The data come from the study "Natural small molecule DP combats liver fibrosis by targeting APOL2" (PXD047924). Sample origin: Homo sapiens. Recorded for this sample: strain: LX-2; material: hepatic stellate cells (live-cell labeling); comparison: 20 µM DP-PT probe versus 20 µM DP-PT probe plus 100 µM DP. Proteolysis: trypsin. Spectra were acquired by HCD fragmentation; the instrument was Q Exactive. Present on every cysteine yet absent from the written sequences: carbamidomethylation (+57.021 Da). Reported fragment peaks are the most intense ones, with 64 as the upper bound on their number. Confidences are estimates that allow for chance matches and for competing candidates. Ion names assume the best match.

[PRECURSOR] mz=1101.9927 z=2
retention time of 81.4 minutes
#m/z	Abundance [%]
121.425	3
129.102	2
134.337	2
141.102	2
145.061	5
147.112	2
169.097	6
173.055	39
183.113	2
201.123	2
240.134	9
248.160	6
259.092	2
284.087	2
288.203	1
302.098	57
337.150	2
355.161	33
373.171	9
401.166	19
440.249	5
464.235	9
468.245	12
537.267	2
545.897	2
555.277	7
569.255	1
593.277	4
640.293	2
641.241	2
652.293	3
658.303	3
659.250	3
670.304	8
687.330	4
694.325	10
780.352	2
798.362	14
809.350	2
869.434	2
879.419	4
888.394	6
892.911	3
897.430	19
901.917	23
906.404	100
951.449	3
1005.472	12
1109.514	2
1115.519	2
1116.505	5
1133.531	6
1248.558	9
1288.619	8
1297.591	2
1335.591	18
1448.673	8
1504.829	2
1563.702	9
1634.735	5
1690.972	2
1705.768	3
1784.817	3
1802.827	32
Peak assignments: 147.112 is y1, 248.160 is y2, 464.235 is y4, 593.277 is y5, 694.325 is y6, 809.350 is y7, 906.404 is y8, 1005.472 is y9, 1133.531 is y10, 1248.558 is y11, 1335.591 is y12, 1448.673 is y13, 1563.702 is y14, 1634.735 is y15, 1705.768 is y16, 1802.827 is y17, 901.917 is y17++, 951.449 is y18++, 173.055 is b1, 302.098 is b2, 401.166 is b3, 569.255 is b5, 640.293 is b6, 1297.591 is b12, 129.102 is y1-H2O, 888.394 is y8-H2O, 1115.519 is y10-H2O, 1116.505 is y10-NH3, 1784.817 is y17-H2O, 892.911 is y17-H2O++, 284.087 is b2-H2O, 145.061 is a1, 373.171 is a3, 141.102 is internal-PA-CO, 169.097 is internal-PA, 183.113 is internal-LS-H2O, 201.123 is internal-LS, 240.134 is internal-PAA, 355.161 is internal-PAAD, 468.245 is internal-PAADL, 555.277 is internal-PAADLS, 659.250 is internal-PDTESE
Leading candidate: [Carbamyl]-EEVPAADLSDQVPDTESETK
Posterior probability: 90%
Modified residues: carbamylation on the N-terminus; Calculated mass: 2201.9812 Da; Species: Bos taurus; Measured neutral mass: 2201.971 Da; Order not fixed by the main ion series: S17-E18